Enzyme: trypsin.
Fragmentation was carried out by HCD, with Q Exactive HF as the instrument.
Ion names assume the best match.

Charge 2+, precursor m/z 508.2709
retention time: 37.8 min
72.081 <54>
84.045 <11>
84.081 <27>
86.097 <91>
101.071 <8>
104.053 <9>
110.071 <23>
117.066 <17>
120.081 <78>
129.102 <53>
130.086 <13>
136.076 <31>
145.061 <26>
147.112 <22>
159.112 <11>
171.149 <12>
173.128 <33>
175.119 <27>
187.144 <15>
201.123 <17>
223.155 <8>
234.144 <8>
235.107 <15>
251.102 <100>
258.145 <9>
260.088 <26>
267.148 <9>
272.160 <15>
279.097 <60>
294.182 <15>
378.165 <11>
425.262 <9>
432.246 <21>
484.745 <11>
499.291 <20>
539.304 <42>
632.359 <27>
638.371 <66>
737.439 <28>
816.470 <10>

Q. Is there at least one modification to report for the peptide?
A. Nope.

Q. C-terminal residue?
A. Arginine (R).

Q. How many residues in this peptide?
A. Residue count: 8.

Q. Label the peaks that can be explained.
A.
y1 +R 175.119
y3 +LH 425.262
y4 +N 539.304
y5 +V 638.371
y6 +V 737.439
b2 +DY 279.097
b3 +V 378.165
a2 251.102
Imm-V 72.081
Imm-L/I 86.097
Imm-H 110.071
Imm-Y 136.076

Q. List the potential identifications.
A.
  DYVVNLHR, confident

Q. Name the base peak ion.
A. The ion observed at m/z 251.102 is a2. It represents the first 2 residues (DY), charge 1+, minus CO.